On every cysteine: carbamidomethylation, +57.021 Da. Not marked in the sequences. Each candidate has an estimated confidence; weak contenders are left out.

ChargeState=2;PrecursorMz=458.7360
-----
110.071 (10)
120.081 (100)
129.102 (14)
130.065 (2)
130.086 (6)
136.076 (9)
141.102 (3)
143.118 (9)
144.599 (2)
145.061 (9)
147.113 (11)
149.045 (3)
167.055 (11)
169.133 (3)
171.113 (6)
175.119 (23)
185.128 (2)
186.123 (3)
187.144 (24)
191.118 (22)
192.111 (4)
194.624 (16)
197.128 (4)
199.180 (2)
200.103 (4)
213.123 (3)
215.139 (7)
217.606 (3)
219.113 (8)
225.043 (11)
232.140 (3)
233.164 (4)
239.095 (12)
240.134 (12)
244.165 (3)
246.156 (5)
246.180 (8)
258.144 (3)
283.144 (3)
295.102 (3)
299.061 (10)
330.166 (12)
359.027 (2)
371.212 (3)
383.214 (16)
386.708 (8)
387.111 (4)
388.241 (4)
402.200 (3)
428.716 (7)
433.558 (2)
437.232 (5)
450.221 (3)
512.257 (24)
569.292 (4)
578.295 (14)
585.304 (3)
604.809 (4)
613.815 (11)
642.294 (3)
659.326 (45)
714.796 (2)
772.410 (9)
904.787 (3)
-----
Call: [Carbamyl]-TLFEHAR (prob. 0.85)
Chemical formula: C40H61N13O12
Calculated mass: 915.4563 Da
From protein: Fructose-bisphosphate aldolase (A0A0F7SJ72)
Residues: 21-27
Residues whose order the peaks leave open: none
Interpreted peaks: 110.071 is Imm-H; 120.081 is Imm-F; 145.061 is b1; 175.119 is y1; 240.134 is b2-H2O; 246.156 is y2; 258.144 is b2; 330.166 is y5^2; 383.214 is y3; 386.708 is y6^2; 450.221 is parent-NH3^2; 512.257 is y4; 642.294 is y5-NH3; 659.326 is y5; 772.410 is y6

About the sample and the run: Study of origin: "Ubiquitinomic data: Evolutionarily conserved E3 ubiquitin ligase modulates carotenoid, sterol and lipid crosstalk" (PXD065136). The sample was sourced from Phaffia rhodozyma. Recorded for this sample: strain: CBS 6938; genotype: wild type; material: cells; time: 12 h culture; extract: K-ε-GG ubiquitin remnant peptide enrichment. Proteins were proteolysed with trypsin. Fragmentation: HCD; instrument: Q Exactive HF-X.